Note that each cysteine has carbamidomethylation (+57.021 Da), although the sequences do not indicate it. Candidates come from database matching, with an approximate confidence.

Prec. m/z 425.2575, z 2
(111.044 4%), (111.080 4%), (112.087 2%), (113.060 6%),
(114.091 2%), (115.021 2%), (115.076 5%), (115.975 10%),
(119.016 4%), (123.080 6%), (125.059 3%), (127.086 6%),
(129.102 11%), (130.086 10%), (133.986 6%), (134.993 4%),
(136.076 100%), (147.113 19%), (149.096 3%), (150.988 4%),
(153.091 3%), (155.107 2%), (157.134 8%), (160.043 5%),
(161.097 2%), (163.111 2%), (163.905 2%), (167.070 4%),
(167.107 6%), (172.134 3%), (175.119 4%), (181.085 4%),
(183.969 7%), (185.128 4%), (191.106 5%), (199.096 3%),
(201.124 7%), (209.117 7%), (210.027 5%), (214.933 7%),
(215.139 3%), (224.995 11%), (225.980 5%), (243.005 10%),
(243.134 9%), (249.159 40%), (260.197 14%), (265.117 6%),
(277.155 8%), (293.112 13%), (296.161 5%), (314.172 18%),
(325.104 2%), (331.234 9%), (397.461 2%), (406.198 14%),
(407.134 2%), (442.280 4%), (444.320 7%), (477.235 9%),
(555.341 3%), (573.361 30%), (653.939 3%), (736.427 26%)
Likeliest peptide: LYELAIK (very high, 99%)
Modified residues: none; Elemental formula: C41H68N8O11; Theoretical neutral mass: 848.5008 Da; Share of listed intensity explained: 66%; Backbone bonds with an ion: 6 of 6; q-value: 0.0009; Protein: Prolyl 4-hydroxylase, alpha subunit (SEA0046, Q8GIS6); Residues: 237-243; Precursor neutral mass: 848.500 Da
Annotated peaks:
m/z 136.08: imm Y
m/z 249.16: a2
m/z 573.36: y5
m/z 736.43: y6
m/z 147.11: y1
m/z 314.17: internal ELA
m/z 260.20: y2
m/z 406.20: b3
m/z 293.11: internal YE
m/z 129.10: y1-H2O
m/z 130.09: y1-NH3
m/z 331.23: y3
m/z 477.24: internal YELA
m/z 243.13: internal EL
m/z 157.13: internal LA-CO
m/z 277.16: b2
m/z 444.32: y4
m/z 265.12: internal YE-CO
m/z 296.16: internal ELA-H2O
m/z 185.13: internal LA
m/z 215.14: internal EL-CO

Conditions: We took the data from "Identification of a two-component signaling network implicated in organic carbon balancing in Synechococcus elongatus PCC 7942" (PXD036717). The biological material was derived from Synechococcus elongatus PCC 7942 = FACHB-805. Recorded for this sample: strain: PCC 7942; material: cells; genotype: sucrose export strain (CscB-SPS); extract: streptavidin-enriched biotinylated proteins; comparison: ManS-APEX2 bait versus parent strain without fusion. The peptides result from digestion with trypsin. Acquisition was done on Q Exactive. Peaks come from MaxQuant's processed lists, in which most multiply charged fragments are given as 1+.